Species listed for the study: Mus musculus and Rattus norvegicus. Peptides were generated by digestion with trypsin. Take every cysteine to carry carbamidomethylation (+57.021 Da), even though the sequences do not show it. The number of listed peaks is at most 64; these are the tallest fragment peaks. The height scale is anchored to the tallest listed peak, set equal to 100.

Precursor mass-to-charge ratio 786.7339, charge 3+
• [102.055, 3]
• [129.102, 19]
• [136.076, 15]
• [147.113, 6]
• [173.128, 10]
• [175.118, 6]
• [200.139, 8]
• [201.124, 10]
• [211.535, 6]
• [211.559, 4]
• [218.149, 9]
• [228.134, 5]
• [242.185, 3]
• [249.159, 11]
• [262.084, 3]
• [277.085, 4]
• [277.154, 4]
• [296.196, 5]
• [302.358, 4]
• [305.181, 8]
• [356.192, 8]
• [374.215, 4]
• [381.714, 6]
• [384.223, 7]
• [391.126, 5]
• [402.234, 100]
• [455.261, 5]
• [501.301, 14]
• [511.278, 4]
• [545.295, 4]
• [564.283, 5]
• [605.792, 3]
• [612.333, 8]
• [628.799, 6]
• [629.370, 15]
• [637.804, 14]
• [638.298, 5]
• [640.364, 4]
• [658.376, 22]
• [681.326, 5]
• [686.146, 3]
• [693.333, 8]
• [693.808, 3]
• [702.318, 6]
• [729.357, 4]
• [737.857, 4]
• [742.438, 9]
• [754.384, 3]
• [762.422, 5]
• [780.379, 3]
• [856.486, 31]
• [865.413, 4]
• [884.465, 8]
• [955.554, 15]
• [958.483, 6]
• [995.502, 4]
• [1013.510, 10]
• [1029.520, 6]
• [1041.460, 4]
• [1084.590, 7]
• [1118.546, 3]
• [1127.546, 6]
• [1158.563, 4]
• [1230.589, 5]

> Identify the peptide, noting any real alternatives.
LSLKDTPEENM[Oxidation]EVNIQVPSAK
Conf.: 99%
Other contenders: none

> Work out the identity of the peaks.
402.23 → y_4
856.49 → y_8
658.38 → b_6
129.10 → y_1-H2O
629.37 → y_6
955.55 → y_9
637.80 → b_11 2+
501.30 → y_5
201.12 → b_2
173.13 → a_2
1013.51 → b_9
742.44 → y_7
218.15 → y_2
884.47 → b_8
356.19 → internal-NIQ
200.14 → y_2-H2O
305.18 → y_3
612.33 → y_6-NH3
384.22 → y_4-H2O
1084.59 → y_10
1127.55 → b_10
702.32 → b_12 2+
147.11 → y_1
628.80 → b_11-H2O 2+
638.30 → b_11 2+ isotope
391.13 → internal-ENM[Oxidation]
228.13 → internal-NI
455.26 → internal-VNIQ
564.28 → b_10 2+
296.20 → b_3-H2O
277.09 → internal-M[Oxidation]E
737.86 → y_13 2+
865.41 → b_15 2+
729.36 → y_13-NH3 2+
995.50 → b_9-H2O
640.36 → b_6-H2O
262.08 → internal-NM[Oxidation]
242.19 → internal-LK
102.06 → imm. E
693.81 → b_12-NH3 2+

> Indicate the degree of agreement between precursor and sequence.
+0.6 ppm, based on a calculated m/z of 786.7334.

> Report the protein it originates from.
AHNAK nucleoprotein 2 (Ahnak2, A0A7N9VR94, Mus musculus), residues 455 to 475.